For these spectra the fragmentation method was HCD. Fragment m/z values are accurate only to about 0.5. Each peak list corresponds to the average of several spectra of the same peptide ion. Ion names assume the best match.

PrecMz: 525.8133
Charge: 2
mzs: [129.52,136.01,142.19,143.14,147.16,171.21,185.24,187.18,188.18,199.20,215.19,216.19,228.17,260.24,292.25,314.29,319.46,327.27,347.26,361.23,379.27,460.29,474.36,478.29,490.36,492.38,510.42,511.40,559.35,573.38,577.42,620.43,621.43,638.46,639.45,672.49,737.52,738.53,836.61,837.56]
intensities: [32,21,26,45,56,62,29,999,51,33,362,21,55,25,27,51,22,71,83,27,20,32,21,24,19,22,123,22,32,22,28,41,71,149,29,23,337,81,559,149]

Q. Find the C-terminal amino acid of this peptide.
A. Lysine (K)

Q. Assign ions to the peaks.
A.
- 147.16: y1+
- 260.24: y2+
- 347.26: y3+
- 510.42: y4+
- 638.46: y5+
- 737.52: y6+
- 836.61: y7+
- 215.19: b2+
- 314.29: b3+
- 492.38: y4-H2O+
- 620.43: y5-H2O+
- 621.43: y5-NH3+
- 187.18: a2+
- 136.01: Imm-Y
- 511.40: y4+ 13C
- 639.45: y5+ 13C
- 738.53: y6+ 13C
- 837.56: y7+ 13C

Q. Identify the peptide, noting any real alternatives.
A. TLVVQYSIK (prob. 99%)

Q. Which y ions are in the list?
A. y1, y2, y3, y4, y5, y6 and y7.

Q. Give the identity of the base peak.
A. Peak at m/z 187.18, assigned a2+: the first 2 residues (TL), charge 1+, minus CO.